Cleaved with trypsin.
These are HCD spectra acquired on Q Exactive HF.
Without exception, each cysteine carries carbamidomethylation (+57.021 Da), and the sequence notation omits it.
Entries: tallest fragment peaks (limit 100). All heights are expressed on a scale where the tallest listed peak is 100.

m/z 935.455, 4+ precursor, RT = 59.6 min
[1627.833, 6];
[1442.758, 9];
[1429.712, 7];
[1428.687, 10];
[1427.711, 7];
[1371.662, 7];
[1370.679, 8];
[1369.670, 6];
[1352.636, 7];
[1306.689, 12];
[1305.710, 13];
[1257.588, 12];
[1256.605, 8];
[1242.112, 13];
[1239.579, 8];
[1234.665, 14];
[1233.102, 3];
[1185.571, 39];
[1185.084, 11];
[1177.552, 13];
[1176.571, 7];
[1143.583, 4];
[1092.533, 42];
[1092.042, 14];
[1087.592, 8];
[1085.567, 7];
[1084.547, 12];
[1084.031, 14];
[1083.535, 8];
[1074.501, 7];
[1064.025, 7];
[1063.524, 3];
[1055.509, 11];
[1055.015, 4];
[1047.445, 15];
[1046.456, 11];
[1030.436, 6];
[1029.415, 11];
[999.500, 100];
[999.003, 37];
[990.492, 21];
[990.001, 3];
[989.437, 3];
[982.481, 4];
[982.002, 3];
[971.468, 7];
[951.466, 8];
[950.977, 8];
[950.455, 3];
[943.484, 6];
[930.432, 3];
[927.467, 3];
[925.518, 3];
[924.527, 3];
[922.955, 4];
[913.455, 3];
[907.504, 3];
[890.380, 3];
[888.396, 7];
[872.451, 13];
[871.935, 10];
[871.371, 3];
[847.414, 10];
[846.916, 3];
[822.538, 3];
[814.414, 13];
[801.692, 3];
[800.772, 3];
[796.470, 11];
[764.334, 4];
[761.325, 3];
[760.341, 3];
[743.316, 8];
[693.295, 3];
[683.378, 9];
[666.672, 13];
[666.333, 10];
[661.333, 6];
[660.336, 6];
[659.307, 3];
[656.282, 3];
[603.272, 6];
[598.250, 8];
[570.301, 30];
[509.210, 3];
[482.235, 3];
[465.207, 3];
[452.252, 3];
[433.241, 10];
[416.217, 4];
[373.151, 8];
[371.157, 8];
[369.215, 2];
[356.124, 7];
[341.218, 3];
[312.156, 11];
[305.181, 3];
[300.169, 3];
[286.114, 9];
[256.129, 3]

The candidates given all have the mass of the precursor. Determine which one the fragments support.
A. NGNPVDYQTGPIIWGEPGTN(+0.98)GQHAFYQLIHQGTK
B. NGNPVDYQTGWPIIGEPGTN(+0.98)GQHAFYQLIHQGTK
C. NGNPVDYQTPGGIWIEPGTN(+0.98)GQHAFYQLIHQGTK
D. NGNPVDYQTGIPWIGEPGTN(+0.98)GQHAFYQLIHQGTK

A, i.e. NGNPVDYQTGPIIWGEPGTN(+0.98)GQHAFYQLIHQGTK. A count of matched b and y ions gives 28 for A, 24 for B, 22 for C and 26 for D.

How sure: almost certain, 98%
Assignments:
256.129 → internal-TGP
286.114 → b3
300.169 → internal-IW
305.181 → y3
312.156 → internal-PVD
369.215 → internal-TGPI
371.157 → internal-PGTN(+0.98)
373.151 → internal-WGE
416.217 → y4-NH3
433.241 → y4
465.207 → b5-NH3
482.235 → b5
570.301 → y5
666.672 → y18+++
683.378 → y6
760.341 → b7
796.470 → y7
814.414 → y14++
871.371 → b8-NH3
871.935 → y15++
888.396 → b8
907.504 → y8-NH3
913.455 → y16-H2O++
924.527 → y8
950.977 → y17++
989.437 → b9
990.492 → y18-H2O++
999.500 → y18++
1029.415 → b10-NH3
1046.456 → b10
1055.015 → y19-H2O++
1055.509 → y19-NH3++
1064.025 → y19++
1083.535 → y20-H2O++
1084.031 → y20-NH3++
1087.592 → y9
1092.533 → y20++
1176.571 → y21-H2O++
1185.571 → y21++
1233.102 → y22-H2O++
1234.665 → y10
1239.579 → b12-NH3
1242.112 → y22++
1256.605 → b12
1305.710 → y11
1352.636 → b13-NH3
1369.670 → b13
1370.679 → b13 isotope
1442.758 → y12
1627.833 → y14